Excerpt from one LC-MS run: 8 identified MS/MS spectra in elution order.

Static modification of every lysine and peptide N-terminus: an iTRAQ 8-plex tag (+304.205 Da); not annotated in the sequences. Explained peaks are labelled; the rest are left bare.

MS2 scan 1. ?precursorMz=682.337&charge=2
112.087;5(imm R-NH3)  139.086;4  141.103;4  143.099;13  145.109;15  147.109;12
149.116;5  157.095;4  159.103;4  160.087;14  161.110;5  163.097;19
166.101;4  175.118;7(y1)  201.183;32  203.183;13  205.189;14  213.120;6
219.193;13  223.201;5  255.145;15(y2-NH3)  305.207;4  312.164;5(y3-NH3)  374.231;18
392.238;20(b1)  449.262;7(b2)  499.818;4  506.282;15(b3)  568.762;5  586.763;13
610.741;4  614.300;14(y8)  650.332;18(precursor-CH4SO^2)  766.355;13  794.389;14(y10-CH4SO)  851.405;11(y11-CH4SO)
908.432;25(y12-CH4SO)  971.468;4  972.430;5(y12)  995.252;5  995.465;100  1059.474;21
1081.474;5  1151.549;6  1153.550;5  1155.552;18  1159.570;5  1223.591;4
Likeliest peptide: SGGPM[Oxidation]GGGGGGPR - probable
Explained intensity: 28%
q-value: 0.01
Observed mass: 1362.659 Da

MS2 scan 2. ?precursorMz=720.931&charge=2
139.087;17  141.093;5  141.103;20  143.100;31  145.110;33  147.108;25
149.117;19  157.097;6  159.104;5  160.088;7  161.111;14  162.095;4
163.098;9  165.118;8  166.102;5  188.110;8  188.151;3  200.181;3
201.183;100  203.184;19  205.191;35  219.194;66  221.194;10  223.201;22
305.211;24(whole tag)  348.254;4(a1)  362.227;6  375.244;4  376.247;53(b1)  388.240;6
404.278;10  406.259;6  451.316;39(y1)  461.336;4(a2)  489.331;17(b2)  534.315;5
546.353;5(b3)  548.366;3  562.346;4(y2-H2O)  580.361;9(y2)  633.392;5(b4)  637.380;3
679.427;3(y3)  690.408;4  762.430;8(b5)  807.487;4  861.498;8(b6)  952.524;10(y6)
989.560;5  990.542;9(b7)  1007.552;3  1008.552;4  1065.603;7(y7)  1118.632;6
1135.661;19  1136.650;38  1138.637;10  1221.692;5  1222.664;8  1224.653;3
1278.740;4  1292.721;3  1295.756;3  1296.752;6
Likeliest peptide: AIGSEVEK - confident
Explained intensity: 25%
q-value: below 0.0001
Observed mass: 1439.847 Da

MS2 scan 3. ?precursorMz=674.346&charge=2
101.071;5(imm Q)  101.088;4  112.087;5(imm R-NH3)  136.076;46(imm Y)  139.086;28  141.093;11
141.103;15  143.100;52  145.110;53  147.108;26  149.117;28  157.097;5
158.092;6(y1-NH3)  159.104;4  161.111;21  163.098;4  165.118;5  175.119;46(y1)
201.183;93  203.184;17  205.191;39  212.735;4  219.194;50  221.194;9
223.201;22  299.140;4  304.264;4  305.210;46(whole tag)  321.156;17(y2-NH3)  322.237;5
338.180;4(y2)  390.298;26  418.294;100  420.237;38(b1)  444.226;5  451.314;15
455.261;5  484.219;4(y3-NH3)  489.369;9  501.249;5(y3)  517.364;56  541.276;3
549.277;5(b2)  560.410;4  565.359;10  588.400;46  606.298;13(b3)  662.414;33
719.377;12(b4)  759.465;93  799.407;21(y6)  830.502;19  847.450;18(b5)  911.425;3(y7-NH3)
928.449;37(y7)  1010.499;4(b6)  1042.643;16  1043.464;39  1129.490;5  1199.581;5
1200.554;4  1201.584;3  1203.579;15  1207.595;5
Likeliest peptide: DEGLQYYR - confident
Explained intensity: 25%
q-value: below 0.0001
Observed mass: 1346.677 Da
Likely also present: IVAPPGGK (2+, m/z 673.93): y1 451.314, b2 517.364, y3 565.359, b3 588.400, y4 662.414, y5 759.465, y6 830.502

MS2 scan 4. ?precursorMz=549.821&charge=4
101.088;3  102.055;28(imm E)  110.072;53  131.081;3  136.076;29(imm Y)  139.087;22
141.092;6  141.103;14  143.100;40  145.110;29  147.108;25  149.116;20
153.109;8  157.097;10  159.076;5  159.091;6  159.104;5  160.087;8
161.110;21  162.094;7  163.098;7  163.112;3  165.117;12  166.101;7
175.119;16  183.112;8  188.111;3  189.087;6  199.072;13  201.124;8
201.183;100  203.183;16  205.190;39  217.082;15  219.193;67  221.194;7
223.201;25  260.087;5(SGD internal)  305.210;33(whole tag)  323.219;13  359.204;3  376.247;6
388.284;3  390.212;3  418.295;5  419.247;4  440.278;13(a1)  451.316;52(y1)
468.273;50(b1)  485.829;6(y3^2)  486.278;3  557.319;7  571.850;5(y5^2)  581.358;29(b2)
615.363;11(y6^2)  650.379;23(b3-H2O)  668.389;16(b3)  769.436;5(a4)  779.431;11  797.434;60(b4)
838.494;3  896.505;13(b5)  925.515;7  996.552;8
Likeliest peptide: YLSEVASGDSKK - confident
Explained intensity: 34%
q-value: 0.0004
Observed mass: 2195.255 Da

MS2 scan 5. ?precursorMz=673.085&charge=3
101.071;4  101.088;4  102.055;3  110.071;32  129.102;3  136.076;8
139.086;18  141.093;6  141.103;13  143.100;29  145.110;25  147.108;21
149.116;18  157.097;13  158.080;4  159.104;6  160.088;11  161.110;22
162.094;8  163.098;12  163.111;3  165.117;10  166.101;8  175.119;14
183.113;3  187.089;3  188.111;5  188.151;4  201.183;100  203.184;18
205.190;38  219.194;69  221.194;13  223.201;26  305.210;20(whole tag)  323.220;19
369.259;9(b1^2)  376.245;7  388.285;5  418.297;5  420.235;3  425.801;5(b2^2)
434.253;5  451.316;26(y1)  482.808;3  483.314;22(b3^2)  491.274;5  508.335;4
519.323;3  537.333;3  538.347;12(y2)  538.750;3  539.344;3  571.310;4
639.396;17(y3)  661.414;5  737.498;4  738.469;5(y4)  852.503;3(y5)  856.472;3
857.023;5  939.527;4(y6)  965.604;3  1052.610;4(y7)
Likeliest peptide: KIDLSNVTSK - probable
Explained intensity: 16%
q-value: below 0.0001
Observed mass: 2016.233 Da

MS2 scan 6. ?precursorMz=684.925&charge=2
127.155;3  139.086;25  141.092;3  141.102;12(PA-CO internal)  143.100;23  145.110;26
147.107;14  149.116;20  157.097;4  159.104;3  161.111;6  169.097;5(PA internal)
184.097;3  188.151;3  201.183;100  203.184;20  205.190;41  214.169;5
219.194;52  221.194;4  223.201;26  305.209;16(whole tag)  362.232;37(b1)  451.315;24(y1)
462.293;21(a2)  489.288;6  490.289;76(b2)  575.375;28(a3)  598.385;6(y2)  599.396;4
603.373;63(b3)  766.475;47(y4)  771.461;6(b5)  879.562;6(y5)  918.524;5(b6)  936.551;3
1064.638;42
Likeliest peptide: GQLPAFK - confident
Explained intensity: 45%
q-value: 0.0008
Observed mass: 1367.835 Da

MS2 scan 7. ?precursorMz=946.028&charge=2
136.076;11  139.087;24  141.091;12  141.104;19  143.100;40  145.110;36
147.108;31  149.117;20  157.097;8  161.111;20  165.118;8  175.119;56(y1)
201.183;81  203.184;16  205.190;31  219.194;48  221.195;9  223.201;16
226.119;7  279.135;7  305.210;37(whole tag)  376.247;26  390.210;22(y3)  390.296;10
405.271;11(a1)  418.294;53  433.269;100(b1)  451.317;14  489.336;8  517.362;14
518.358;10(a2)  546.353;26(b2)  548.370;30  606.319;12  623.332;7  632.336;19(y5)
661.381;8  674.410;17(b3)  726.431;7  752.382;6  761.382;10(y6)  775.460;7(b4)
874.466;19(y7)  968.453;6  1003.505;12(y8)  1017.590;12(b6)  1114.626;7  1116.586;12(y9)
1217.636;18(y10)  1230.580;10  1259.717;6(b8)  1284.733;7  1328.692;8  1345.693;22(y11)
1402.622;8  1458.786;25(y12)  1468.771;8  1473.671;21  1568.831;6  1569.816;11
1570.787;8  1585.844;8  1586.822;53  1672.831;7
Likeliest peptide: QIQTLEIELESQR - confident
Explained intensity: 35%
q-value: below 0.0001
Observed mass: 1890.041 Da
Likely also present: IAGDYVSEEVWYR (2+, m/z 945.98): b2 489.336, y4 623.332, b4 661.381, y7 968.453, y9 1230.580, y11 1402.622, y12 1473.671

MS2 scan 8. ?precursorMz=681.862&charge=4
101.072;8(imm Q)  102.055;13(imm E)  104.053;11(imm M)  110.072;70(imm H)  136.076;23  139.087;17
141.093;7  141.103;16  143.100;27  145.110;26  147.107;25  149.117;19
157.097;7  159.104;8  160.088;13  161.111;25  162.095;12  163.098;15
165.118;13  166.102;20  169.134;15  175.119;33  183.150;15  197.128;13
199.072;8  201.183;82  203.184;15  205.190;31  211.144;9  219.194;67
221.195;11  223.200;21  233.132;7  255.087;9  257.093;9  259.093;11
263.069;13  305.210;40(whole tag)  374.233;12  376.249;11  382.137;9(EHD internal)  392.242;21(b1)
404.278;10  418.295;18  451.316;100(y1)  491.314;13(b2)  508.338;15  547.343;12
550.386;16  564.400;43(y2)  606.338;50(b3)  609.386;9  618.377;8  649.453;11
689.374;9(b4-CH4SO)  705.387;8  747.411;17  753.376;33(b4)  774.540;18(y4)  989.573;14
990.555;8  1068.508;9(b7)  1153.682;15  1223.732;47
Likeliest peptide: SVDM[Oxidation]LSDMLQEHDEPILK - probable
Explained intensity: 34%
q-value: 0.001
Observed mass: 2723.419 Da

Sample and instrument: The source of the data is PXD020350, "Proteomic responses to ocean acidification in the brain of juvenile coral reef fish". The sample derives from Acanthochromis polyacanthus. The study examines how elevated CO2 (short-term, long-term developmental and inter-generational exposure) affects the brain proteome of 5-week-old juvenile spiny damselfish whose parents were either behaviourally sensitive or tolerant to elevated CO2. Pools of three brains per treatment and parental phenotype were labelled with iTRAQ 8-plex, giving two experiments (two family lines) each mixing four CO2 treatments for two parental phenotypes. The proteins underwent trypsin digestion. Source instrument: Q Exactive HF.